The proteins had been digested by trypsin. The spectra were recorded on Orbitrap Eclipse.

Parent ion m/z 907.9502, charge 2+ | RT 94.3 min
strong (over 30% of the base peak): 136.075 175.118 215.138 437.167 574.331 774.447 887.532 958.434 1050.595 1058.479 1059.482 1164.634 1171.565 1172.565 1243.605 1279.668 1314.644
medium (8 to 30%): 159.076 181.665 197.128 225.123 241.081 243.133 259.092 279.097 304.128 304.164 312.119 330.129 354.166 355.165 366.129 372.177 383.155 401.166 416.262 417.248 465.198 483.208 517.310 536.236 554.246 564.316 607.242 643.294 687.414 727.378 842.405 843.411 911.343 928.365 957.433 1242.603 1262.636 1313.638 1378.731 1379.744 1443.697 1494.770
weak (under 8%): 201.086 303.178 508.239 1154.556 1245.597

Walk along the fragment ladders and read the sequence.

The neutral mass of the precursor (m/z 907.9502, 2+) is 1813.886 Da.

The y series is read from the C-terminus and starts from water plus a proton (19.018):
y1 175.118: +156.100 = R
y2 303.178: +128.060 = Q
y3 416.262: +113.084 = L/I
y4 517.310: +101.048 = T
y5 574.331: +57.021 = G
y6 687.414: +113.083 = L/I
y7 774.447: +87.033 = S
y8 887.532: +113.085 = L/I
y9 1050.595: +163.063 = Y
y10 1164.634: +114.039 = N
y11 1279.668: +115.034 = D
y12 1378.731: +99.063 = V
Remainder from the last y ion to MH+: 436.16 = a gap of unknown composition

b series (read from the N-terminus; start 1.007, a proton):
b2 159.076: +158.069 = a gap (could be A + S, or G + T, in either order)
b4 437.167: +278.091 = a gap (could be D + Y, or F + M, or M + M(+15.99), in either order)
b5 536.236: +99.069 = V
b ion 928.365: +392.129 = a gap of unknown composition

Partial sequence: {158.069}{278.091}VDNYLSLGTLQR. Each L may be isoleucine.

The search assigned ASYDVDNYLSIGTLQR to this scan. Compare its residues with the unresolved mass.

Gap 158.069 -> AS (158.069)
Gap 278.091 -> YD (278.090)
The whole peptide comes to 1813.885 Da, against 1813.886 measured.

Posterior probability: 0.99
Peak identities: 774.447 y7 | 887.532 y8 | 574.331 y5 | 1279.668 y11 | 136.075 Imm-Y | 1164.634 y10 | 1050.595 y9 | 175.118 y1 | 437.167 b4 | 687.414 y6 | 330.129 internal-DVD | 366.129 internal-SYD | 304.128 b3-H2O | 1379.744 y12 13C | 1378.731 y12 | 517.310 y4 | 536.236 b5 | 928.365 b8 | 1262.636 y11-NH3 | 159.076 b2 | 465.198 internal-SYDV | 416.262 y3 | 911.343 b8-NH3 | 303.178 y2 | 508.239 a5
Probable second peptide in the scan: ELEEAALTDDYFIER/2 at m/z 907.43, with 243.133 b2 | 304.164 y2 | 372.177 b3 | 417.248 y3 | 564.316 y4 | 643.294 b6 | 727.378 y5 | 842.405 y6 | 957.433 y7 | 1058.479 y8 | 1171.565 y9 | 1242.603 y10 | 1313.638 y11